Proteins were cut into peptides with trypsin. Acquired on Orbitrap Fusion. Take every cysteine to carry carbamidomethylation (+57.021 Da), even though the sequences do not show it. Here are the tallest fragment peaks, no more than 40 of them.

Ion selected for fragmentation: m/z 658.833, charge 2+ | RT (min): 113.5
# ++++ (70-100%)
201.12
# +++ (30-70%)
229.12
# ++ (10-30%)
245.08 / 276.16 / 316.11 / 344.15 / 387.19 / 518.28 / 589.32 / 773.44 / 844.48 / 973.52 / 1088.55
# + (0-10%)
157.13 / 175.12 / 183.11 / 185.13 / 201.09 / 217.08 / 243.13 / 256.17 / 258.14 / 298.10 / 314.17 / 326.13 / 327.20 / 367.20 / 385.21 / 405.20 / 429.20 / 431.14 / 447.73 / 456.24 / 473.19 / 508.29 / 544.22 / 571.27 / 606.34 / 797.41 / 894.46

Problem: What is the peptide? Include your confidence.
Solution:
1. DLDEAIAALEEK, 0.99

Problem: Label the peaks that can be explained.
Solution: y2 = 276.16; y3 = 405.20; y4 = 518.28; y5 = 589.32; y7 = 773.44; y8 = 844.48; y9 = 973.52; y10 = 1088.55; b2 = 229.12; b3 = 344.15; b4 = 473.19; b5 = 544.22; y2-H2O = 258.14; y3-H2O = 387.19; b3-H2O = 326.13; b9-H2O = 894.46; a2 = 201.12; int AI-CO = 157.13; int AI = 185.13; int EA = 201.09; int DE-CO = 217.08; int LE = 243.13; int DE = 245.08; int AIA = 256.17; int DEA-H2O = 298.10; int EAI = 314.17; int DEA = 316.11; int AIAA = 327.20; int EAIA = 385.21; int LDEA = 429.20